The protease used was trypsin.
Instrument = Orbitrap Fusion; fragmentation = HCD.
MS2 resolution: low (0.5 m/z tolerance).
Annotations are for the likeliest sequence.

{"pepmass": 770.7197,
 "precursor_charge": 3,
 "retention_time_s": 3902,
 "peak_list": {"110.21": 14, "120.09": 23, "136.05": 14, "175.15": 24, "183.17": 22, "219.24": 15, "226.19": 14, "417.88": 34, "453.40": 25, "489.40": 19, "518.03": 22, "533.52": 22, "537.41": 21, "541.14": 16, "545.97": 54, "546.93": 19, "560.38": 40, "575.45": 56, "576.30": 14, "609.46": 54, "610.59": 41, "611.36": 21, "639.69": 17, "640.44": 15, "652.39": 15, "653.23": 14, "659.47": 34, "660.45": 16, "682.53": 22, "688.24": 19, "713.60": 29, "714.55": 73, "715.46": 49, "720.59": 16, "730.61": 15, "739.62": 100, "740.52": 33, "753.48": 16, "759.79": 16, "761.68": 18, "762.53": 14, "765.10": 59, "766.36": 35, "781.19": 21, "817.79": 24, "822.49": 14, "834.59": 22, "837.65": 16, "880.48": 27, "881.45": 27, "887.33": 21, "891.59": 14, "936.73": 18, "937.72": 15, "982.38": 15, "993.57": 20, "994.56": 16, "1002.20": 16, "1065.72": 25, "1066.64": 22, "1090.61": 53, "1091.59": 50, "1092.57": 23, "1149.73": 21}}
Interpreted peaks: [(175.15, "y1 +R"), (489.40, "y4 +ANE"), (652.39, "y5 +Y"), (766.36, "y6 +N"), (880.48, "y7 +N"), (993.57, "y8 +L"), (1090.61, "y9 +P"), (545.97, "y9^2+"), (609.46, "b5"), (834.59, "b7 +PQ"), (417.88, "b7^2+"), (453.40, "b8^2+ +A"), (518.03, "b9^2+ +E"), (1149.73, "b10 +D"), (575.45, "b10^2+"), (659.47, "b12^2+ +AP"), (183.17, "a2"), (765.10, "precursor-H2O^3+"), (136.05, "imm Y"), (994.56, "y8 M+1")]
Sequences that fit:
1. PLRLEPQAEDAPLNNYANER (prob. 99%)
Elemental formula: C99H156N30O34
Precursor mass error: -1.2 ppm
Backbone bonds with an ion: 12 of 19
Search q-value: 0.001
Neutral mass: 2309.137 Da